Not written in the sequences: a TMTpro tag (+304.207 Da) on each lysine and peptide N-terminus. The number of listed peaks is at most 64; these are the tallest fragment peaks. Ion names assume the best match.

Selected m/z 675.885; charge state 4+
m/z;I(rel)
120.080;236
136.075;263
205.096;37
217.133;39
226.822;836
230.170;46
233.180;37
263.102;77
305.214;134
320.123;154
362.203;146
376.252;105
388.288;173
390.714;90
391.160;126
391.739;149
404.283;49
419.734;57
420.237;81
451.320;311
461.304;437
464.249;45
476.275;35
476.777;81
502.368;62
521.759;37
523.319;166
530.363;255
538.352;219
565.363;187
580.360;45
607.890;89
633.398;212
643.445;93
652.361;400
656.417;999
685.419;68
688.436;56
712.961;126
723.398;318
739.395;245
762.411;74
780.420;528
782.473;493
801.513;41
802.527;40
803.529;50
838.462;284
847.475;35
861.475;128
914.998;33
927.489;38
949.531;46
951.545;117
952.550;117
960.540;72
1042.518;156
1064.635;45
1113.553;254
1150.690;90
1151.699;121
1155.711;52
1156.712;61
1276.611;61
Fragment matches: y1 +K = 451.32; y2 +S = 538.35; y3 +F = 685.42; y4 +P = 782.47; y4 2+ = 391.74; y5 2+ +K = 607.89; y6 2+ +P = 656.42; y7 2+ +L = 712.96; b1 +A = 376.25; b2 +F = 523.32; b3 +E = 652.36; b4 +A = 723.40; b5 +G = 780.42; b6 +F = 927.49; b7 +D = 1042.52; b8 +A = 1113.55; b9 +Y = 1276.61; y11-NH3 2+ = 952.55; b5-H2O = 762.41; internal GF = 205.10; internal FD = 263.10; internal GFD = 320.12; internal AGFD = 391.16; internal PK-CO = 502.37; internal PK = 530.36; internal LPK = 643.45; imm(F) = 120.08; imm(Y) = 136.08; intact tag = 305.21
Ranking:
- AFEAGFDAYLPKPFSK [0.99]
Mods: only the fixed ones; Theoretical neutral mass: 2699.5145 Da; Matched intensity: 60%; Bond coverage: 15 of 15; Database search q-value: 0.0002; Protein: Response regulator (chey, Q68VD5); Observed mass: 2699.511 Da

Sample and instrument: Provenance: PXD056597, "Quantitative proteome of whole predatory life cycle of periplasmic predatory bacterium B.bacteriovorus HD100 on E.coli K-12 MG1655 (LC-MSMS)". The sample derives from Bdellovibrio bacteriovorus HD100. The sample: strain: HD100 and K-12 MG1655; material: cell pellet; genotype: wild type; medium: Ca/HEPES buffer. Cleaved with trypsin. The mass spectrometer used for acquisition was Orbitrap Fusion Lumos.